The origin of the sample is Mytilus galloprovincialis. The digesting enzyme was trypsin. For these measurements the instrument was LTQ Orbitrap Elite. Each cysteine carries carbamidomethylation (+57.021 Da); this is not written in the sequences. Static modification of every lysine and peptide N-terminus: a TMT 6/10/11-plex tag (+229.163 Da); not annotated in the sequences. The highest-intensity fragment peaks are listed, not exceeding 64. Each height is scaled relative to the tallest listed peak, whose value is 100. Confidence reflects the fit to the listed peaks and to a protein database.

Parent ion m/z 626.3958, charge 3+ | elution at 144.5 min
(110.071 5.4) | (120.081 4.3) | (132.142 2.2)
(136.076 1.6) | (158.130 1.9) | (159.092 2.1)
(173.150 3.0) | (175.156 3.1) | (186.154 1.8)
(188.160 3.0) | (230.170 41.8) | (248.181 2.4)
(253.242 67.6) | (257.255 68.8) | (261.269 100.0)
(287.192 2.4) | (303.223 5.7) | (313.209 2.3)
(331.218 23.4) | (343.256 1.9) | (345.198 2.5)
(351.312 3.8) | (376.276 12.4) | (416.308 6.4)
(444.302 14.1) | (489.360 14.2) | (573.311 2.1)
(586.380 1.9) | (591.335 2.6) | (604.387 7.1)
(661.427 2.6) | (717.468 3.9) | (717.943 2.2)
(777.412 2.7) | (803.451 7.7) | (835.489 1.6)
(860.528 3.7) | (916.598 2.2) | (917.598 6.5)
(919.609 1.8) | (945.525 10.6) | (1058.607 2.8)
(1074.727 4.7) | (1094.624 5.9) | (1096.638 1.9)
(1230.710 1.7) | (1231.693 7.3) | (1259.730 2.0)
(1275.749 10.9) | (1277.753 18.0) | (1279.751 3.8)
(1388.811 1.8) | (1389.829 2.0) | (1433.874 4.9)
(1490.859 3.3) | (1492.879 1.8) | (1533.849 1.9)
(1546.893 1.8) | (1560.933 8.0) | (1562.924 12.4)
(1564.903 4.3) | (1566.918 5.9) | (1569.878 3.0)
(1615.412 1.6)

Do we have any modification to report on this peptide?
No reportable modification.

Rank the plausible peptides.
TIPFDKLDIK (prob. 99%)

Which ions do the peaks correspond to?
imm(F) (120.081), tag ion (230.170), a1 (303.223), b1 (331.218), y1 (376.276), a2 (416.308), b2 (444.302), y2 (489.360), y3-H2O (586.380), y3 (604.387), y4 (717.468), b5 (803.451), y5 (1074.727), b8 (1388.811), y8 (1433.874)

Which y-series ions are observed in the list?
y1, y2, y3, y4, y5 and y8.

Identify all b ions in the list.
b1, b2, b5 and b8.

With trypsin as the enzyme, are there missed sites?
Number missed: 1, directly after K6.

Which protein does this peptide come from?
Methyltransferase FkbM domain-containing protein (MGAL_10B003049, A0A8B6GH22), residues 271 to 280.